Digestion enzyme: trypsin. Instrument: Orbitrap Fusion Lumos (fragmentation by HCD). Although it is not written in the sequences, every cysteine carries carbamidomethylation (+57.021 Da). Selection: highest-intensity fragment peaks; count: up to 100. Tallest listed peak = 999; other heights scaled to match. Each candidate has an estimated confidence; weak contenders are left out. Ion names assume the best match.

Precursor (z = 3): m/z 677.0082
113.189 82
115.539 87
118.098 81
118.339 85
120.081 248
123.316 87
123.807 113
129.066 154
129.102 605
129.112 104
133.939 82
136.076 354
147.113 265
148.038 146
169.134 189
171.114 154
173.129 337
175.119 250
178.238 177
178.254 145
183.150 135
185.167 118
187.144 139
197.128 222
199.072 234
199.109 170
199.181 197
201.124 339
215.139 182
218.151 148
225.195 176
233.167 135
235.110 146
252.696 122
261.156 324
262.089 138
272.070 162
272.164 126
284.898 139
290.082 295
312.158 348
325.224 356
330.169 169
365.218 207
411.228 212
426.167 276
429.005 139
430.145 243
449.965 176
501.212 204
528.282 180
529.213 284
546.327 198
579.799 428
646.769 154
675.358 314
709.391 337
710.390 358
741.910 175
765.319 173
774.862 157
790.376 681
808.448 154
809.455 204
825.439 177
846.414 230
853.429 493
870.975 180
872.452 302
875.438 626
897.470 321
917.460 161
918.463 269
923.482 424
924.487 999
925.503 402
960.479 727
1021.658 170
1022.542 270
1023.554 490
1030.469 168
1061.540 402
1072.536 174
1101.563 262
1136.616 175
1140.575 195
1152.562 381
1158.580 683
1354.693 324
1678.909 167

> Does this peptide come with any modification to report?
No.

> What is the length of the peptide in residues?
Number of residues: 18.

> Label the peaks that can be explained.
147.113	y_1 +K
218.151	y_2 +A
365.218	y_3 +F
528.282	y_4 +Y
675.358	y_5 +F
790.376	y_6 +D
960.479	y_8 +GI
1061.540	y_9 +T
1158.580	y_10 +P
579.799	y_10²⁺
741.910	y_13²⁺ +KPV
290.082	b_2 +EC
1354.693	b_13
129.102	y_1-H2O
201.124	y_2-NH3
1140.575	y_10-H2O
272.070	b_2-H2O
430.145	b_4-H2O
529.213	b_5-H2O
853.429	b_8-H2O
262.089	a_2
272.164	int(TGI)
325.224	int(VKP)
426.167	int(DFY)
120.081	imm. F
136.076	imm. Y

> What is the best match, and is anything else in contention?
#1 ECTGVKPVPTGIDFYFAK - almost certain, 99%